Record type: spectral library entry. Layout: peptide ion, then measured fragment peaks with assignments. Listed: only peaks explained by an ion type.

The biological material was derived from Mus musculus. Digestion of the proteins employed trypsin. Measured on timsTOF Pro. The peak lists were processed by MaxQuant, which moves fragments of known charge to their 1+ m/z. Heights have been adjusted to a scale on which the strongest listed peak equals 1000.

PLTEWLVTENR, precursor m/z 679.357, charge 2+
m=211.14 i=35 "b2+" / m=289.16 i=61 "y2+" / m=294.18 i=69 "b3-H2O+" / m=312.19 i=114 "b3+" / m=417.18 i=79 "int(TEW)" / m=418.20 i=31 "y3+" / m=423.22 i=65 "b4-H2O+" / m=441.23 i=233 "b4+" / m=519.25 i=440 "y4+" / m=530.26 i=98 "int(LTEW)" /
m=599.32 i=136 "a5+" / m=609.30 i=103 "b5-H2O+" / m=618.32 i=726 "y5+" / m=627.31 i=229 "b5+" / m=670.35 i=227 "p-H2O++" / m=712.40 i=94 "a6+" / m=722.39 i=56 "b6-H2O+" / m=731.40 i=936 "y6+" / m=740.39 i=82 "b6+" / m=839.46 i=32 "b7+" /
m=917.48 i=896 "y7+" / m=1046.52 i=481 "y8+" / m=1130.54 i=44 "y9-NH3+" / m=1147.57 i=1000 "y9+" / m=1260.66 i=169 "y10+" / m=1357.70 i=742 "p+"
Estimated confidence: 99%

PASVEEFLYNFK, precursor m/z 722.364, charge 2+
m=294.18 i=224 "y2+" / m=391.19 i=178 "y3-NH3+" / m=408.22 i=393 "y3+" / m=585.29 i=175 "a6+" / m=613.28 i=324 "b6+" / m=684.37 i=459 "y5+" / m=713.85 i=529 "p-NH3++" / m=831.44 i=709 "y6+" / m=1089.53 i=264 "y8+" / m=1133.52 i=1000 "b10-NH3+" /
m=1275.62 i=166 "y10+"
Estimated confidence: 99%